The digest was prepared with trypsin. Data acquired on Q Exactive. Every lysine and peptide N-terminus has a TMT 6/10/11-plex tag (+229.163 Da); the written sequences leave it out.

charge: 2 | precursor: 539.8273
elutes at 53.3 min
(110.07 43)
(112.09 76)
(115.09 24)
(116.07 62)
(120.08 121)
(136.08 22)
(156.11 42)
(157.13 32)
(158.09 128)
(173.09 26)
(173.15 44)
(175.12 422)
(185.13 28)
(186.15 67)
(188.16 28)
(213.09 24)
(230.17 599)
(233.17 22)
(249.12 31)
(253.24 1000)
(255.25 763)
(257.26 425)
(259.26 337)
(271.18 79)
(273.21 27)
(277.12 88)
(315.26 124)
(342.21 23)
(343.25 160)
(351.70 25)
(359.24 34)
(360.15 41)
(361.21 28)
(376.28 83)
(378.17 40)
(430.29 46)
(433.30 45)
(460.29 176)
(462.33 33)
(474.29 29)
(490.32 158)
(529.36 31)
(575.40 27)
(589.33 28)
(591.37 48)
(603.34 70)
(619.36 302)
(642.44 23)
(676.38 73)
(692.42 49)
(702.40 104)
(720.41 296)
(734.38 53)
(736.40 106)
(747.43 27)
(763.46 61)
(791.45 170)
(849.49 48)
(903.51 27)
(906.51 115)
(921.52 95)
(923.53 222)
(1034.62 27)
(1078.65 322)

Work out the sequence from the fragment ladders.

Neutral precursor mass: 1077.640 Da, from m/z 539.8273 at charge 2+.

The y ions, taken from the C-terminus, build up from water plus a proton (19.018):
y1 175.12: +156.10 = R
y3 359.24: +184.12 = possibly A + L/I
y4 460.29: +101.05 = T
y5 589.33: +129.04 = E
y6 736.40: +147.07 = F
From the end of the y ladder to the whole peptide (MH+): 342.25 = L/I with the terminal +229.16

b ions: N-terminus first, starting mass one proton (1.007):
b1 343.25: +342.24 = L/I with the terminal +229.16
b2 490.32: +147.07 = F
b3 619.36: +129.04 = E
b4 720.41: +101.05 = T
b5 791.45: +71.04 = A
(MH+ - H2O) less the final b ion: 269.19 = possibly L/I + R

The complement of y 175.12 lies 113.08 from b 791.45: L/I

The peptide matched here is LFETALR; its mass is calculated as 1077.639 Da. Caveat: nothing in these steps tells L from I.

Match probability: 99%
Assignments: 230.17: whole tag, 175.12: y1, 1078.65: precursor, 619.36: b3, 720.41: b4, 460.29: y4, 791.45: b5, 343.25: b1, 490.32: b2, 158.09: y1-NH3, 315.26: a1, 120.08: Imm-F, 736.40: y6, 702.40: b4-H2O, 271.18: y2-NH3, 112.09: Imm-R-NH3, 763.46: a5, 692.42: a4, 591.37: a3, 360.15: int. FET-H2O, 378.17: int. FET, 359.24: y3, 462.33: a2, 589.33: y5, 342.21: y3-NH3